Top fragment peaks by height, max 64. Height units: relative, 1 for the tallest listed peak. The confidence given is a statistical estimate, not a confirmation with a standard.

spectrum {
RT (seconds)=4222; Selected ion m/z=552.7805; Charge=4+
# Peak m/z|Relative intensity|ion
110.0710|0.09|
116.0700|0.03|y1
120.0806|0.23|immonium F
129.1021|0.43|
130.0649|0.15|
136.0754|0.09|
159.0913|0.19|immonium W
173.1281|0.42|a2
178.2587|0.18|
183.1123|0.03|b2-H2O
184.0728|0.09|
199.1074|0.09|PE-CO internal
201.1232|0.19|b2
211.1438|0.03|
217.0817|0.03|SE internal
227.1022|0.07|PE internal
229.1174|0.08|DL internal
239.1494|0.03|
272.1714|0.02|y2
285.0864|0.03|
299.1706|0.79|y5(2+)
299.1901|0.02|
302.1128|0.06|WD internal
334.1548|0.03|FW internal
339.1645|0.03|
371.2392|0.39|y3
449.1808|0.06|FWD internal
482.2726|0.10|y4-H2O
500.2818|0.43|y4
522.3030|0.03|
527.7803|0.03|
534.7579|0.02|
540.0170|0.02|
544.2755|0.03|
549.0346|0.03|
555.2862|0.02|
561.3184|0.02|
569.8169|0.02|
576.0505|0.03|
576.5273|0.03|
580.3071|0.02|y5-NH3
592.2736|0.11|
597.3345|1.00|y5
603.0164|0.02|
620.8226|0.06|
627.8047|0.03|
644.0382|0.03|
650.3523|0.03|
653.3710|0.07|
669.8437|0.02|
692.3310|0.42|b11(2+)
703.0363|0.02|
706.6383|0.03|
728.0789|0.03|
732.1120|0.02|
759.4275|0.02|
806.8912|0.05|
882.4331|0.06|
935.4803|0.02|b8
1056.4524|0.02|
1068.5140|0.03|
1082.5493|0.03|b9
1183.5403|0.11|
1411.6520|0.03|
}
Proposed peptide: TVKDKFSEFWDLDPEVRP [secure, 99%]
Mods: none
Backbone bonds with an ion: 9 of 17
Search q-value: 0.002
Taxon: Homo sapiens
Order not fixed by the main ion series: T1-V2, K3-E8, W10-D11, L12-D13

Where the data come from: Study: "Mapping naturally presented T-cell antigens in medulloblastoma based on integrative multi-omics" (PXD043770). Biological source: Homo sapiens. Immunopeptidomics atlas of medulloblastoma: HLA class I and class II peptides were immunoprecipitated from tumors of patients and sequenced by LC-MS/MS to find tumor-associated antigens, compared against a benign immunopeptidome database and integrated with transcriptomic and epigenetic data. Each tumor gives HLA class I and, for some, class II eluates, often with repeated injections. Conditions of this sample: material: brain tumor tissue; clinical group: medulloblastoma; extract: HLA class II immunoprecipitation (Tü39 and L243). Take into account that no protease digestion was applied to these peptides. Peptides were fragmented with HCD and the spectra were recorded on Orbitrap Fusion Lumos.